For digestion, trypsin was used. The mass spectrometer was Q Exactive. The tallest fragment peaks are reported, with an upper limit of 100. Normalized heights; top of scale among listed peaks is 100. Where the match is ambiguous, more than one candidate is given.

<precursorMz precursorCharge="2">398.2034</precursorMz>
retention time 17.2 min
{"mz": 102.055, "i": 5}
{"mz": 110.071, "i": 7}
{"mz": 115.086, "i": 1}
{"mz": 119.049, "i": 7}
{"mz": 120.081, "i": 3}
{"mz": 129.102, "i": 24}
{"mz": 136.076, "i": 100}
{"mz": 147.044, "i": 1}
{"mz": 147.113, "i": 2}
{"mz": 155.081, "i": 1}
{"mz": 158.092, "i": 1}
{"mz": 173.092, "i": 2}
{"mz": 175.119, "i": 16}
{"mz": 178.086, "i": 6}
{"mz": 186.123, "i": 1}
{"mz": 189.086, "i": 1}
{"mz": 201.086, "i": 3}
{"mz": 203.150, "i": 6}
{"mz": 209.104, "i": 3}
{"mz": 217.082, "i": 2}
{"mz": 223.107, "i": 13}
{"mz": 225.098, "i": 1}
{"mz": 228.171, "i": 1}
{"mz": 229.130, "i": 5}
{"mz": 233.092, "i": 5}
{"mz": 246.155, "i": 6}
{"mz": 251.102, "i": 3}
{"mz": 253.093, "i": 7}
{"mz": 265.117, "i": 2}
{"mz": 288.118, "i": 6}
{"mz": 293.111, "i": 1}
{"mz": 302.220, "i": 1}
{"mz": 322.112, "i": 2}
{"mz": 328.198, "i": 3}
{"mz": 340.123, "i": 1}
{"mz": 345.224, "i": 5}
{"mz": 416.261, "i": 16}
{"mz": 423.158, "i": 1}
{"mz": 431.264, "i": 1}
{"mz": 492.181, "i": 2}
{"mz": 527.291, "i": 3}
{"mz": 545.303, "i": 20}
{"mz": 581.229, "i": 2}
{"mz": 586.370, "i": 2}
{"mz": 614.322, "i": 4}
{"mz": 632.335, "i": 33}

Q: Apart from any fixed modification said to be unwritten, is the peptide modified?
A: No reportable modification.

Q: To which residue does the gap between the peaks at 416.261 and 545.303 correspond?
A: Measured gap 129.042 versus residue mass 129.043: a match to glutamate (E).

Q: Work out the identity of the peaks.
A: y1 175.12, y2 246.16, y3 345.22, y4 416.26, y5 545.30, y6 632.34, b2 251.10, y1-17 158.09, y2-17 229.13, y3-17 328.20, y5-18 527.29, y6-18 614.32, b2-18 233.09, a2 223.11, int EA-28 173.09, int SE-28 189.09, int EA 201.09, int SE 217.08, int SEA 288.12, Imm-E 102.06, Imm-Y 136.08

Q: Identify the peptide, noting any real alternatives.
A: {"YSEAVAR": "confident, 99%"}